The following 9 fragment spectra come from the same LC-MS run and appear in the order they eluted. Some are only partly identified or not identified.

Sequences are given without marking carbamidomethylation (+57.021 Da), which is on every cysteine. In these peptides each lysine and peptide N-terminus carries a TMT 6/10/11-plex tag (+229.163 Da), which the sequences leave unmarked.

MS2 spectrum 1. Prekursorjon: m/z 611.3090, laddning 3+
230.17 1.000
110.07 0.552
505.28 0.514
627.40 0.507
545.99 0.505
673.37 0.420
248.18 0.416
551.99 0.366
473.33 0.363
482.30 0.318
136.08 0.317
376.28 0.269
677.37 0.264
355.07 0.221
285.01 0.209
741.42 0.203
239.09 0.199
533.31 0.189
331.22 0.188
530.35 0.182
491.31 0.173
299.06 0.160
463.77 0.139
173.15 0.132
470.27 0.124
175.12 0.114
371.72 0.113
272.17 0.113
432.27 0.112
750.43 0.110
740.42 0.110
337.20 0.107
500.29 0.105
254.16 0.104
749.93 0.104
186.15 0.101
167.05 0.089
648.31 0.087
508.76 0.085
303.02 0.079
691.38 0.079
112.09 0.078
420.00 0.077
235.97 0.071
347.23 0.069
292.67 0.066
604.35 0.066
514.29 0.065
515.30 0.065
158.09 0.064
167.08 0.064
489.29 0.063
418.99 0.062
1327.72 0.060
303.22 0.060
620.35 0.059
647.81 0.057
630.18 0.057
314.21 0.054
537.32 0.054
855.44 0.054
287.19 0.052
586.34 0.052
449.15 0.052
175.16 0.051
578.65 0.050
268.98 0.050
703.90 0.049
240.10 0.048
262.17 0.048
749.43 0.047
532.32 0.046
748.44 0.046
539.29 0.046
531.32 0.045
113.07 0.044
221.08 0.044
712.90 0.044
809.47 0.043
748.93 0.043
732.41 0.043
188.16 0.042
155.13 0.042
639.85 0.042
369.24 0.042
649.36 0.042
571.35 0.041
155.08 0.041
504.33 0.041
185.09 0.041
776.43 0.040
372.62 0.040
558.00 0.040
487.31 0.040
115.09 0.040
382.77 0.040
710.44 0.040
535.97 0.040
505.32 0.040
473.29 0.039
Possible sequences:
- TTTAS[Phospho]PRT[Phospho]PGPK [secure, 99%]
Mods: phosphorylation on S5 and phosphorylation on T8
Formula: C67[13C]8H130N18[15N]2O28P2
Calculated monoisotopic mass: 1830.9048 Da
Explained intensity: 33%
Bonds covered: 8 of 11
Residues whose order the peaks leave open: S5-T8
Fragment matches:
112.09,imm(R-NH3)
230.17,whole tag
303.22,a1
314.21,y4(2+)
331.22,b1
376.28,y1
432.27,b2
463.77,b7-H3PO4(2+)
473.33,y2
482.30,y7-H3PO4(2+)
505.32,a3
515.30,b3-H2O
530.35,y3
533.31,b3
578.65,precursor-H3PO4(3+)
586.34,b4-H2O
604.35,b4
627.40,y4
673.37,b5-H3PO4
710.44,y5-H3PO4

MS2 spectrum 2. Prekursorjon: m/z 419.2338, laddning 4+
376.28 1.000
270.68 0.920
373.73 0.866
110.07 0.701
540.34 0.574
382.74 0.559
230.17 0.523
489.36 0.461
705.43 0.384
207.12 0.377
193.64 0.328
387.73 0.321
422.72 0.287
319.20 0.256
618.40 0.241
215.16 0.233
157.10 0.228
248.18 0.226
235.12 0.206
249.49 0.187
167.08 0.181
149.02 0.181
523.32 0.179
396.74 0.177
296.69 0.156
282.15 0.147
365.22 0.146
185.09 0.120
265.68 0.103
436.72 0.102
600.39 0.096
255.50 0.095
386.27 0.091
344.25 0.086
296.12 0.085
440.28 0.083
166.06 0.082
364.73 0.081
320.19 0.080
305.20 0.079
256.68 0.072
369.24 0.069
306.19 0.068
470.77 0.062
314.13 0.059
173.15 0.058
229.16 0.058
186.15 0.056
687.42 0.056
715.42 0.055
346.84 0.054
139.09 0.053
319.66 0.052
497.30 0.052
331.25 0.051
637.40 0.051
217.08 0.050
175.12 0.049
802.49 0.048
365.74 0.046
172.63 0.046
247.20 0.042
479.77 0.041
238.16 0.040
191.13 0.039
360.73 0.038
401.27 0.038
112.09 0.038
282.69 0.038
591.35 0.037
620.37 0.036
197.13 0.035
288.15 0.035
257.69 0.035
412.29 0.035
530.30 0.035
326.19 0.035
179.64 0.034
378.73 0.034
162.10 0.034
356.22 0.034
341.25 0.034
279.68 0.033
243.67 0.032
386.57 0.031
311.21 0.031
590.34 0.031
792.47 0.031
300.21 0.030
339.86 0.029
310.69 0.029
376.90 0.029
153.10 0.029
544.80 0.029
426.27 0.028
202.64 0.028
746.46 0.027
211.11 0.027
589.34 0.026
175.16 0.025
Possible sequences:
- RAT[Phospho]PHPSELK [secure, 99%]
Mods: phosphorylation on T3
Formula: C65[13C]8H123N18[15N]2O22P
Calculated monoisotopic mass: 1672.9068 Da
Explained intensity: 56%
Bonds covered: 8 of 9
Residues whose order the peaks leave open: P4-H5
Fragment matches:
110.07,imm(H)
112.09,imm(R-NH3)
157.10,internal PS-CO
167.08,internal PS-H2O
185.09,internal PS
193.64,b1(2+)
207.12,internal PH-CO
217.08,internal SE
229.16,b2(2+)
230.17,whole tag
235.12,internal PH
270.68,b3-H3PO4(2+)
296.12,internal PSE-H2O
314.13,internal PSE
319.20,b4-H3PO4(2+)
319.66,b3(2+)
376.28,y1
386.27,b1
387.73,b5-H3PO4(2+)
436.72,b5(2+)
440.28,b2-NH3
479.77,b7-H3PO4(2+)
489.36,y2
540.34,b3-H3PO4
600.39,y3-H2O
618.40,y3
637.40,b4-H3PO4
687.42,y4-H2O
705.43,y4
802.49,y5

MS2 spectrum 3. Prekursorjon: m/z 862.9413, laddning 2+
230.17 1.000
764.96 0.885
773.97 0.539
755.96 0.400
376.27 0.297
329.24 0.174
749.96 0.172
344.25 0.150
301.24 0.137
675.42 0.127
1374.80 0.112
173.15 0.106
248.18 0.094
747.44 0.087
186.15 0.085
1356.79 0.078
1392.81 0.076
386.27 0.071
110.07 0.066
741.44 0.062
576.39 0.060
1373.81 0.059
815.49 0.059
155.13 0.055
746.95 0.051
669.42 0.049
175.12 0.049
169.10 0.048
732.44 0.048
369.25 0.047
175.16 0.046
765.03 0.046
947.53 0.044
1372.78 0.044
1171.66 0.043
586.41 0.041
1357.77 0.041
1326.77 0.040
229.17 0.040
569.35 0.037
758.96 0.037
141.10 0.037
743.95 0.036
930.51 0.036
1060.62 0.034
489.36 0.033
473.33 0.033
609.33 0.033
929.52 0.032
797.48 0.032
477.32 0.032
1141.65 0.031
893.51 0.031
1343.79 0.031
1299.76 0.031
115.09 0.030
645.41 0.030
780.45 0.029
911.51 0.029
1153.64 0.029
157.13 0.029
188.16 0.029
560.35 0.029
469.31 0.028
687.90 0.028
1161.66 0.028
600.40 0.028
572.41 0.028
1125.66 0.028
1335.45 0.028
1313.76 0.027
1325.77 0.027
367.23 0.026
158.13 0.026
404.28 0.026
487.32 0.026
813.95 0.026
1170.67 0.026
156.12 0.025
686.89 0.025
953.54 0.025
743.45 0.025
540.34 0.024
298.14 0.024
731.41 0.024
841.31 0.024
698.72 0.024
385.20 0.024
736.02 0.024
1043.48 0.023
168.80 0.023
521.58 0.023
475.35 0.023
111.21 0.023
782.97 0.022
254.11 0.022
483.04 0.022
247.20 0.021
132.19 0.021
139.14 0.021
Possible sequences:
- RTIS[Phospho]QSS[Phospho]SLK [uncertain, 45%]
- RTIS[Phospho]QS[Phospho]SSLK [outside chance, 15%]
- RT[Phospho]ISQSS[Phospho]SLK [outside chance, 15%]
- RTISQS[Phospho]S[Phospho]SLK [outside chance, 5%]
The fragments leave the site open.
Fragment matches for the leading candidate:
230.17,whole tag
376.27,y1
386.27,b1
469.31,b2-H2O
487.32,b2
489.36,y2
572.41,a3
576.39,y3
600.40,b3
645.41,y4-H3PO4
669.42,b4-H3PO4
732.44,y5-H3PO4
797.48,b5-H3PO4
813.95,precursor-H3PO4(2+)

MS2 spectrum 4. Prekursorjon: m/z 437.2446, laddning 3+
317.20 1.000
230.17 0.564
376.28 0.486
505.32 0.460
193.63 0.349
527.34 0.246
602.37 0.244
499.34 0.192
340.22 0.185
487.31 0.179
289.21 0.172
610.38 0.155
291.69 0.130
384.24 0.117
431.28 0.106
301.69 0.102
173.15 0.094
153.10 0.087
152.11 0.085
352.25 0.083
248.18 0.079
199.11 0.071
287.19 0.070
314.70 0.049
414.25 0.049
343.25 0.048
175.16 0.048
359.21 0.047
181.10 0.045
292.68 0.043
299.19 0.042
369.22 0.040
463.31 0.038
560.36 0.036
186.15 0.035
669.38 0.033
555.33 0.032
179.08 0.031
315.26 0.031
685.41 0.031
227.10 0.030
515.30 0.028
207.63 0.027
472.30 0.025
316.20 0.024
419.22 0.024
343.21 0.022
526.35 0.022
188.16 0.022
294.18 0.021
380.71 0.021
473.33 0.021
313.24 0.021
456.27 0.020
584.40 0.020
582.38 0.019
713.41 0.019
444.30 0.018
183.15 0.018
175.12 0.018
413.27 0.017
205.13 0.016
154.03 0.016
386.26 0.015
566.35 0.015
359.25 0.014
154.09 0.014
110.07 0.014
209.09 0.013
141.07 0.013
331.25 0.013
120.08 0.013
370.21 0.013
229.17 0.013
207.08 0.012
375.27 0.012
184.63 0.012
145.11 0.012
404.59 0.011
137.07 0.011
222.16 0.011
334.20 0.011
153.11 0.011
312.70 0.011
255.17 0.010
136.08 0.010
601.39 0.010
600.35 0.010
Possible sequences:
- SPLT[Phospho]PEK [secure, 99%]
Mods: phosphorylation on T4
Formula: C50[13C]8H99N10[15N]2O19P
Calculated monoisotopic mass: 1308.7096 Da
Explained intensity: 61%
Bonds covered: 6 of 6
Residues whose order the peaks leave open: none
Fragment matches:
199.11,internal PE-CO
209.09,internal PE-H2O
227.10,internal PE
230.17,whole tag
289.21,a1
292.68,y3-H2O(2+)
301.69,y3(2+)
317.20,b1
343.21,y4-H3PO4(2+)
359.25,y1-NH3
376.28,y1
386.26,a2
404.59,precursor-H3PO4(3+)
414.25,b2
487.31,y2-H2O
499.34,a3
505.32,y2
527.34,b3
602.37,y3
610.38,b4-H3PO4
685.41,y4-H3PO4

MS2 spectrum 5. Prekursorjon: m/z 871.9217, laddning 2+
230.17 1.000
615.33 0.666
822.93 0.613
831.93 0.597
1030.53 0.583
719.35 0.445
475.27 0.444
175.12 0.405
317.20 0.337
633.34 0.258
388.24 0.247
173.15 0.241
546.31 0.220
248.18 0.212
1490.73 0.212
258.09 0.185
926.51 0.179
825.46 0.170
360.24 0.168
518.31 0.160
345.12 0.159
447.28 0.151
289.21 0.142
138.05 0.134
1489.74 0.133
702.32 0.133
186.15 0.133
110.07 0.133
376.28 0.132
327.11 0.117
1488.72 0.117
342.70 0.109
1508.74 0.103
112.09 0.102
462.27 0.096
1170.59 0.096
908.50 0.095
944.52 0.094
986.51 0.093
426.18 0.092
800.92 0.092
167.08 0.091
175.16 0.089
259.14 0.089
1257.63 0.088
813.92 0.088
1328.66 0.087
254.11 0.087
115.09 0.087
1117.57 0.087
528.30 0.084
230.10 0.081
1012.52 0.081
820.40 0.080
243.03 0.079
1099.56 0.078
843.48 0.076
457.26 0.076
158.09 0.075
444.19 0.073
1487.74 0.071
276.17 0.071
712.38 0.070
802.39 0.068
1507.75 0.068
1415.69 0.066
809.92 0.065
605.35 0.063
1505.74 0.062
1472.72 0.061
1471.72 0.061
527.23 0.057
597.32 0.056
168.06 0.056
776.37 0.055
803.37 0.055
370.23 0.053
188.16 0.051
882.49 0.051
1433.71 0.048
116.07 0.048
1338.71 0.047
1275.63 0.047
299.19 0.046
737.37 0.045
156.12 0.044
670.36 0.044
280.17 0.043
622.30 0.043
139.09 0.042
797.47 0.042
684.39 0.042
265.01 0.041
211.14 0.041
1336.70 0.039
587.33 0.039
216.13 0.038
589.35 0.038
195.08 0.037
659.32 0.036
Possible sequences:
- SASAS[Phospho]PLTPCSVTR [probable, 95%]
Mods: phosphorylation on S5
Formula: C66[13C]4H121N19[15N]O27PS
Calculated monoisotopic mass: 1741.8273 Da
Explained intensity: 60%
Bonds covered: 11 of 13
Residues whose order the peaks leave open: P6-L7, S11-V12
Fragment matches:
112.09,imm(R-NH3)
158.09,y1-NH3
175.12,y1
211.14,internal PL
230.10,internal PC-CO
230.17,whole tag
258.09,internal PC
259.14,y2-NH3
276.17,y2
289.21,a1
317.20,b1
327.11,internal PCS-H2O
345.12,internal PCS
360.24,a2
370.23,b2-H2O
388.24,b2
444.19,internal PCSV
447.28,a3
457.26,b3-H2O
462.27,y4
475.27,b3
518.31,a4
528.30,b4-H2O
546.31,b4
615.33,b5-H3PO4
622.30,y5
702.32,y6-NH3
712.38,b6-H3PO4
719.35,y6
802.39,y7-H2O
803.37,y7-NH3
820.40,y7
822.93,precursor-H3PO4(2+)
825.46,b7-H3PO4
926.51,b8-H3PO4
1012.52,y9-H2O
1030.53,y9
1099.56,y10-H3PO4
1170.59,y11-H3PO4
1257.63,y12-H3PO4
1328.66,y13-H3PO4

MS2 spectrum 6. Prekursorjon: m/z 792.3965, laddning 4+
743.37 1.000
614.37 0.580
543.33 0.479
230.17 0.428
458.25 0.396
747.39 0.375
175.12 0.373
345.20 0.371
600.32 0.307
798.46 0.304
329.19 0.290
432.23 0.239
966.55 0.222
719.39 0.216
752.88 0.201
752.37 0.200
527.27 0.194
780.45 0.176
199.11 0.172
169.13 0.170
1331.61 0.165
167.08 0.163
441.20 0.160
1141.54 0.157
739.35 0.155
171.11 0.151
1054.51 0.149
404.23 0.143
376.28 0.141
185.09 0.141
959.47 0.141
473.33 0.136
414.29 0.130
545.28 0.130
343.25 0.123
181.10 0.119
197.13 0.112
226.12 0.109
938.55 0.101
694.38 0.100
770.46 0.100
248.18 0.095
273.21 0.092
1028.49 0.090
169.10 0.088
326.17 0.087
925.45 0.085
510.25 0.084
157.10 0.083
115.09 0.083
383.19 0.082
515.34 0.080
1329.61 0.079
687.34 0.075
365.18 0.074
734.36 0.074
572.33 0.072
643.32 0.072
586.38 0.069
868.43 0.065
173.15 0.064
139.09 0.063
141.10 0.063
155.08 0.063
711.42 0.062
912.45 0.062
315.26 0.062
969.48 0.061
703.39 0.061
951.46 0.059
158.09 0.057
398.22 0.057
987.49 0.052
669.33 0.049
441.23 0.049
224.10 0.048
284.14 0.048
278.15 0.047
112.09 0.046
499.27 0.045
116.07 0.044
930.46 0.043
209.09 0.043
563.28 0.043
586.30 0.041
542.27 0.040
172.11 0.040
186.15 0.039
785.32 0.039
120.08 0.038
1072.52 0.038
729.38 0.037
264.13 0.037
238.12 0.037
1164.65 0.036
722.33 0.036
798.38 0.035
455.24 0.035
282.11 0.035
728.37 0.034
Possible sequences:
- LAEAPSPAPTPSPTPVEDLGPQTSTS[Phospho]PGR [probable, 95%]
Mods: phosphorylation on S26
Formula: C131[13C]4H218N34[15N]O50P
Calculated monoisotopic mass: 3165.5434 Da
Explained intensity: 34%
Bonds covered: 11 of 28
Residues whose order the peaks leave open: P7-A8, P9-T10, P11-Q22, T23-S26, P27-G28
Fragment matches:
112.09,imm(R-NH3)
158.09,y1-NH3
175.12,y1
230.17,whole tag
315.26,a1
326.17,internal PVE
329.19,y3
343.25,b1
383.19,internal PTPS
398.22,y4-H3PO4
414.29,b2
441.20,internal PVED
515.34,a3
543.33,b3
586.30,y6-H3PO4
586.38,a4
614.37,b4
687.34,y7-H3PO4
711.42,b5
770.46,a6
780.45,b6-H2O
785.32,y7
798.46,b6
912.45,y9-H3PO4
938.55,a8
966.55,b8
969.48,y10-H3PO4
1164.65,b10

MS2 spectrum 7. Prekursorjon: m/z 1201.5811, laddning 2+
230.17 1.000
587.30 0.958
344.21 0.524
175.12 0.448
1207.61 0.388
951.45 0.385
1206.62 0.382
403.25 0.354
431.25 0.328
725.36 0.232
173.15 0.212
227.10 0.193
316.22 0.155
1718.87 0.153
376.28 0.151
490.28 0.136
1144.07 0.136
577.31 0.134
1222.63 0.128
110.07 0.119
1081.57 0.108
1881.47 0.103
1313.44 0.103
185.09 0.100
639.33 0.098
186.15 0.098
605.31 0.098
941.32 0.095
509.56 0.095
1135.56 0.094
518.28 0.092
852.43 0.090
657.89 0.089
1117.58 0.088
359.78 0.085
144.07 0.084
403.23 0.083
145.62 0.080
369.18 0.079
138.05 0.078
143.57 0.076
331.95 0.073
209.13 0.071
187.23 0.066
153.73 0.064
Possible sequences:
- NSSS[Phospho]PVSLDAALPESSNVYR [uncertain, 45%]
- NSSSPVS[Phospho]LDAALPESSNVYR [uncertain, 40%]
The fragments leave the site open.
Fragment matches for the leading candidate:
175.12,y1
227.10,internal PE
230.17,whole tag
316.22,a1
344.21,b1
403.25,a2
431.25,b2
490.28,a3
518.28,b3
587.30,b4-H3PO4
725.36,y6
951.45,y8
1206.62,y11
1207.61,y11 13C

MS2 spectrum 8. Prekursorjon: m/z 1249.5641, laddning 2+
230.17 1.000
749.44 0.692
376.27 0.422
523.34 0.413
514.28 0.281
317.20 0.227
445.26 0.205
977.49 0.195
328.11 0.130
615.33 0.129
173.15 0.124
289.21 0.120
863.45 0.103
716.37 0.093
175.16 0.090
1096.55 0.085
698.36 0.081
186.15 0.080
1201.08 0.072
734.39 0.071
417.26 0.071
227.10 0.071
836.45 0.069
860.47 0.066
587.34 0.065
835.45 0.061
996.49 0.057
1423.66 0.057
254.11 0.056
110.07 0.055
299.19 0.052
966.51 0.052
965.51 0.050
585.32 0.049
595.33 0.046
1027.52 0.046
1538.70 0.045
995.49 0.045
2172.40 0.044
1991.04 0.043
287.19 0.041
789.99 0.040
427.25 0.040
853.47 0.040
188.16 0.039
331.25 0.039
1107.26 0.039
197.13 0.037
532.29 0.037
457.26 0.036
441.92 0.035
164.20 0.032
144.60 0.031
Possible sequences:
- SQST[Phospho]TFNPDDMSEPEFK [favoured, 65%]
- SQSTT[Phospho]FNPDDMSEPEFK [outside chance, 25%]
- SQS[Phospho]TTFNPDDMSEPEFK [outside chance, 10%]
The fragments leave the site open.
Fragment matches for the leading candidate:
227.10,internal EP
230.17,whole tag
289.21,a1
317.20,b1
328.11,internal PDD
376.27,y1
417.26,a2
427.25,b2-H2O
445.26,b2
514.28,b3-H2O
523.34,y2
532.29,b3
615.33,b4-H3PO4
716.37,b5-H3PO4
749.44,y4
860.47,y5-H2O
863.45,b6-H3PO4
965.51,y6
966.51,y6 13C
977.49,b7-H3PO4
1096.55,y7
1423.66,y10

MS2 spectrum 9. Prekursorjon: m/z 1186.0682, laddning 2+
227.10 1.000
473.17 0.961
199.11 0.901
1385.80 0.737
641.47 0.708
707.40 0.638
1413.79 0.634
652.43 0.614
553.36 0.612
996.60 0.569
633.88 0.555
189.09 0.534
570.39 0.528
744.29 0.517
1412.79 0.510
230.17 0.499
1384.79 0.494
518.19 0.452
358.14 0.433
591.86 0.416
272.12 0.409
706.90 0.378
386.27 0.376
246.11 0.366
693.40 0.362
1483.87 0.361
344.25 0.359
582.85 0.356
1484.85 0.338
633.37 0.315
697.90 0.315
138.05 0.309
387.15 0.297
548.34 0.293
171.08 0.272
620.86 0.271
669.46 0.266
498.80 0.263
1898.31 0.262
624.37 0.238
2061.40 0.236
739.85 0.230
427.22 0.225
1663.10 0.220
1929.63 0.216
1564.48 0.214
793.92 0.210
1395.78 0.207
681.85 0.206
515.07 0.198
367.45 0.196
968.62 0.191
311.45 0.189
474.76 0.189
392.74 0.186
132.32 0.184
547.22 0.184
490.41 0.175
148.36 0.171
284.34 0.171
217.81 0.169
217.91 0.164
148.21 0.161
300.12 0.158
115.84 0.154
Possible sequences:
- RLAVPTEVSTEVPEMDTS[Phospho]T [uncertain, 60%]
- RLAVPTEVSTEVPEMDT[Phospho]ST [outside chance, 30%]
The fragments leave the site open.
Fragment matches for the leading candidate:
189.09,y2-H3PO4
230.17,whole tag
358.14,internal PEM
386.27,b1
427.22,internal VPTE
473.17,internal PEMD
553.36,b3-NH3
570.39,b3
582.85,b9-H2O(2+)
591.86,b9(2+)
633.37,b10-H2O(2+)
641.47,a4
652.43,b4-NH3
669.46,b4
697.90,b11-H2O(2+)
706.90,b11(2+)
707.40,b11(2+) 13C
996.60,b7
1412.79,b11
1413.79,b11 13C

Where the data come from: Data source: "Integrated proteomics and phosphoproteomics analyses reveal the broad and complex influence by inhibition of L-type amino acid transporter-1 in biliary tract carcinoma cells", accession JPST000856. The sample originates from Homo sapiens. The sample was digested using trypsin. Instrument for these spectra: Q Exactive.